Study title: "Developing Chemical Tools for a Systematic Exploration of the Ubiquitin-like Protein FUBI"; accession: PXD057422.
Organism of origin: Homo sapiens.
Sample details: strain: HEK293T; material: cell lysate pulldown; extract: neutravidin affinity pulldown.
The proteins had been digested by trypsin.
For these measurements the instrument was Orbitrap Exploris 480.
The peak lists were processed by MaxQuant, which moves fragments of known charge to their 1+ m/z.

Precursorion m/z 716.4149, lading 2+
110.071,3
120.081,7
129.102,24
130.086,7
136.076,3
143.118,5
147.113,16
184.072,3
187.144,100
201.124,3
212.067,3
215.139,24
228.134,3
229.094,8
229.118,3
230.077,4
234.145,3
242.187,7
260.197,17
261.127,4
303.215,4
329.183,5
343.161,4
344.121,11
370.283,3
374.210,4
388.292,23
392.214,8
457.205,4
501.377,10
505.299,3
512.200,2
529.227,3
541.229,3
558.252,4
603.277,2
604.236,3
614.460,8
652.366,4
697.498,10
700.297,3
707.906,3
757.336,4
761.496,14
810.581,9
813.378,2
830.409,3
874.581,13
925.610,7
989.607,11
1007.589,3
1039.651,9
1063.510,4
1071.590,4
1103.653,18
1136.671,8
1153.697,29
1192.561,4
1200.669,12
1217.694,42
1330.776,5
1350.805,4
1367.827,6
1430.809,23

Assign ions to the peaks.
{"y1 +K": 147.11, "y2 +L": 260.20, "y3 +K": 388.29, "y4 +I": 501.38, "y5 +L": 614.46, "y6 +M[Oxidation]": 761.50, "y7 +I": 874.58, "y8 +D": 989.61, "y9 +N": 1103.65, "y10 +N": 1217.69, "y11 +L": 1330.78, "b2 +TL": 215.14, "b3 +N": 329.18, "b5 +ND": 558.25, "y1-H2O": 129.10, "y1-NH3": 130.09, "y2-H2O": 242.19, "y3-H2O": 370.28, "y6-CH4SO": 697.50, "y7-CH4SO": 810.58, "y8-CH4SO": 925.61, "y9-CH4SO": 1039.65, "y10-CH4SO": 1153.70, "y10-NH3": 1200.67, "b5-NH3": 541.23, "a2": 187.14, "prec-NH3^2": 707.91, "internal-DI-CO": 201.12, "internal-LN": 228.13, "internal-NN": 229.09, "internal-DI": 229.12, "internal-ND": 230.08, "internal-IM[Oxidation]": 261.13, "internal-NDI": 343.16, "internal-NND": 344.12, "internal-IM[Oxidation]L": 374.21, "internal-LNND": 457.21}

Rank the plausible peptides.
TLNNDIM[Oxidation]LIKLK
Estimated probability: 99%

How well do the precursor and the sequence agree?
Since the calculated m/z is 716.4156, the error works out to -1.0 ppm.